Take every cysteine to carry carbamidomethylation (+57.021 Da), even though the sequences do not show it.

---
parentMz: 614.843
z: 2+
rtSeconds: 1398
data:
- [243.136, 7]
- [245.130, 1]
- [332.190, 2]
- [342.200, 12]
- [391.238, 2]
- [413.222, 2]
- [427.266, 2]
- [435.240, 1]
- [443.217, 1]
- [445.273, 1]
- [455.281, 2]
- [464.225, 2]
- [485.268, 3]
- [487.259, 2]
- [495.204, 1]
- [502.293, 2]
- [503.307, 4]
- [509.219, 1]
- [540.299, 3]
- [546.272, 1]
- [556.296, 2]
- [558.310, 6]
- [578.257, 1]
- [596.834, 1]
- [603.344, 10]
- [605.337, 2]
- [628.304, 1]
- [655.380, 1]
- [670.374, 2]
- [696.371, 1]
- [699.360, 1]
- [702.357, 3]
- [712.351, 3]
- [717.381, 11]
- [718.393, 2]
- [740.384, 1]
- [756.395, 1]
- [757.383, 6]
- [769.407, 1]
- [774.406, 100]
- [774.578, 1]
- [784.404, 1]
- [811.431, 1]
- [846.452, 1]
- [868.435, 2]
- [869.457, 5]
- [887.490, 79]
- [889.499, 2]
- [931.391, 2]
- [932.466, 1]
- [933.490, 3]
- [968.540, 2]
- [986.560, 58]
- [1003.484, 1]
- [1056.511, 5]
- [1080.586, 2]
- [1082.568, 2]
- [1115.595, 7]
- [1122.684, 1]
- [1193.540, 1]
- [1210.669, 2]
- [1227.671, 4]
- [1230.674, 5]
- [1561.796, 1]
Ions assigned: 774.406 -> y8, 887.490 -> y9, 986.560 -> y10, 342.200 -> b3, 717.381 -> y7, 603.344 -> y6, 243.136 -> b2, 1115.595 -> y11, 757.383 -> y8-NH3, 558.310 -> y11++, 485.268 -> y5-NH3, 455.281 -> b4, 502.293 -> y5, 332.190 -> y3, 1082.568 -> b11, 968.540 -> y10-H2O, 427.266 -> y4-H2O, 784.404 -> b8, 756.395 -> y8-H2O, 699.360 -> y7-H2O, 445.273 -> y4, 435.240 -> y9-H2O++
Top candidate: LEVIGNTGLNAK
Chance of being right: 99%
Mods: none | Molecular formula: C53H93N15O18 | Bond coverage: 10 of 11 | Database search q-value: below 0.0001 | Source protein: Uncharacterized protein (PDIGIT_LOCUS5100, A0A9W4UBR8) | Species: Periconia digitata

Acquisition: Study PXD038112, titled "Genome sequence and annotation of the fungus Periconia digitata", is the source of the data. Sample source (organism): Periconia digitata. Experimental condition: strain: Y3 (CNCM I-4278); material: mycelium. Cleaved with trypsin. The spectra were recorded on timsTOF Pro.